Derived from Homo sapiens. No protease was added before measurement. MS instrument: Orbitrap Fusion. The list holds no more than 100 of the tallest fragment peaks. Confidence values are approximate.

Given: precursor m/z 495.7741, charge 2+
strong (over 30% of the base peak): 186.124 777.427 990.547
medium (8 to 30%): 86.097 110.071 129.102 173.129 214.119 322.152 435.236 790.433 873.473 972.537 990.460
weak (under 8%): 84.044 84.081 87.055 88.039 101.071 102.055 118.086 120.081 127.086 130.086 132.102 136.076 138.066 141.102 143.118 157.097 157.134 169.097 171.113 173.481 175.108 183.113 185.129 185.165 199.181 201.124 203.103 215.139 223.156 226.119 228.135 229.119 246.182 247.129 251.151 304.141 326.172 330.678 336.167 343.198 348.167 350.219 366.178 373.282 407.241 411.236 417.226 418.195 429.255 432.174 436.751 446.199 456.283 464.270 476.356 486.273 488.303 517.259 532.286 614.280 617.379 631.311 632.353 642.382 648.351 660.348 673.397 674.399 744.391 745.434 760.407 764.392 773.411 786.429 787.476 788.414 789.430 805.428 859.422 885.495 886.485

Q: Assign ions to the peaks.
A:
84.04	imm. Q-NH3
86.10	imm. L/I
87.06	a1
101.07	imm. Q
110.07	imm. H
118.09	y1
186.12	a2
214.12	b2
223.16	int. HL-CO
226.12	int. PQ
228.14	y2-H2O
229.12	y2-NH3
251.15	int. HL
304.14	int. PSH-H2O
322.15	int. PSH
326.17	y3-NH3
343.20	y3
435.24	int. PSHL
456.28	y4
532.29	int. PSHLP
648.35	b6
660.35	int. PSHLPQ
760.41	y7-NH3
777.43	y7

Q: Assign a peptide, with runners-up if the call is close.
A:
  NVPSHLPQV, 0.95

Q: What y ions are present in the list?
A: y1, y3, y4 and y7.

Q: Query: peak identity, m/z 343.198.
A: Assignment for m/z 343.198: y3, i.e. the last 3 residues (PQV), charge 1+.

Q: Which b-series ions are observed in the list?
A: b2 and b6.

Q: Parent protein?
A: SKA complex subunit 1 (SKA1, Q96BD8), residues 90 to 98.